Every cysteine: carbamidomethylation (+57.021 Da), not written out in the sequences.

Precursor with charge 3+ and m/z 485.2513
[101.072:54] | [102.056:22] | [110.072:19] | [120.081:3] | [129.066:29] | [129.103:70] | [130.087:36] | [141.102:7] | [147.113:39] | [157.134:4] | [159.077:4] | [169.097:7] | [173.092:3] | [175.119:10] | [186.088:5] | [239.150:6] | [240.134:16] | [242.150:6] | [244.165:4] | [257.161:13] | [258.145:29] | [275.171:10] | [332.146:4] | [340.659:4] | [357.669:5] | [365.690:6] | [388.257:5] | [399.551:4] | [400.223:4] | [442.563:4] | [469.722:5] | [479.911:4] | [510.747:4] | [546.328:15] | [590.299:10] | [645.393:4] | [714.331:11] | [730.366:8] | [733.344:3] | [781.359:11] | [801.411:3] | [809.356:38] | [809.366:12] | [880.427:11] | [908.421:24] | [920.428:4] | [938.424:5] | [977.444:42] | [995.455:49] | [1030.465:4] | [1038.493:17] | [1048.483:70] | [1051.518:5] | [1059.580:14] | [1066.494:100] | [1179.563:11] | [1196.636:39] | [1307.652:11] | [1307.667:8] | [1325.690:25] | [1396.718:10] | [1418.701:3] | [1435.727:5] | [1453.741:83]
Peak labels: 147.113 is y1, 275.171 is y2, 388.257 is y3, 546.328 is y5, 645.393 is y6, 1059.580 is y9, 1196.636 is y10, 399.551 is y10(3+), 1325.690 is y11, 442.563 is y11(3+), 1396.718 is y12, 129.066 is b2, 340.659 is b6(2+), 809.356 is b7, 908.421 is b8, 995.455 is b9, 1066.494 is b10, 129.103 is y1-H2O, 130.087 is y1-NH3, 257.161 is y2-H2O, 258.145 is y2-NH3, 1307.667 is y11-H2O, 332.146 is b6-NH3(2+), 977.444 is b9-H2O, 1048.483 is b10-H2O, 101.072 is a2, 781.359 is a7, 880.427 is a8, 1038.493 is a10, 1453.741 is parent, 159.077 is internal-SA, 242.150 is internal-IQ, 400.223 is internal-SAIQ, 102.056 is Imm-E, 110.072 is Imm-H
Candidate: GAEHREEVSAIQK
Estimated confidence: almost certain
Molecular formula: C60H100N20O22; Precursor error: -0.0 ppm; Observed mass: 1452.732 Da; Stretches of unproven order: R5-E6

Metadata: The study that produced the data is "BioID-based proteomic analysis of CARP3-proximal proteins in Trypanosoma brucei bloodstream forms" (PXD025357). Organism: Trypanosoma brucei. Experimental condition: material: cells; time: bloodstream form. The protein sample was treated with trypsin for digestion. Mass spectrometer: Q Exactive. Fragment peaks have been charge-reduced to 1+ wherever their charge could be determined.